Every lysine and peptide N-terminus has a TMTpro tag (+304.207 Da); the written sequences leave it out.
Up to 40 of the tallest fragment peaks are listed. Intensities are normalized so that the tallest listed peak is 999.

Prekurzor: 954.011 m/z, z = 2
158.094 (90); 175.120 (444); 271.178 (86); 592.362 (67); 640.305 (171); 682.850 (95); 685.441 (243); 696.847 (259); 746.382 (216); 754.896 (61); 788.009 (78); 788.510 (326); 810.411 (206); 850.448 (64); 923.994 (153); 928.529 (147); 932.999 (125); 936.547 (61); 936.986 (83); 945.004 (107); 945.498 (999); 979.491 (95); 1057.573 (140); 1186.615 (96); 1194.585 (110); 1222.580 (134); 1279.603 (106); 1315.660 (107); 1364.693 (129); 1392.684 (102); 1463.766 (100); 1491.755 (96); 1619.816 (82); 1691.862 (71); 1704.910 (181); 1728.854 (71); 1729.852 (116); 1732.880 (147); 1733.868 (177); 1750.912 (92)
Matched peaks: 175.120 is y1, 685.441 is y6, 928.529 is y8, 1057.573 is y9, 1186.615 is y10, 1315.660 is y11, 592.362 is b2, 850.448 is b4, 979.491 is b5, 1222.580 is b7, 1279.603 is b8, 640.305 is b8²⁺, 1392.684 is b9, 696.847 is b9²⁺, 1491.755 is b10, 746.382 is b10²⁺, 1619.816 is b11, 810.411 is b11²⁺, 158.094 is y1-NH3, 271.178 is y2-NH3, 1194.585 is a7, 1364.693 is a9, 1463.766 is a10, 945.004 is prec-H2O²⁺, 945.498 is prec-NH3²⁺
Rank 1: MREEENEGIVQLR
Conf.: secure
Not ruled out: n/a
Modified residues: only the fixed ones | Share of listed intensity explained: 71% | Backbone bonds with an ion: 10 of 12 | From protein: Cullin-5 (Cul5, Q9D5V5) | Species: Mus musculus | Neutral mass: 1906.007 Da

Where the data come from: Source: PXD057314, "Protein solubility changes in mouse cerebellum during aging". The sample was prepared from Mus musculus. Experimental condition: run type: fraction series; material: cerebellum; fraction: 42. The peptides come from proteins digested with trypsin. Setup: Orbitrap Exploris 480, HCD.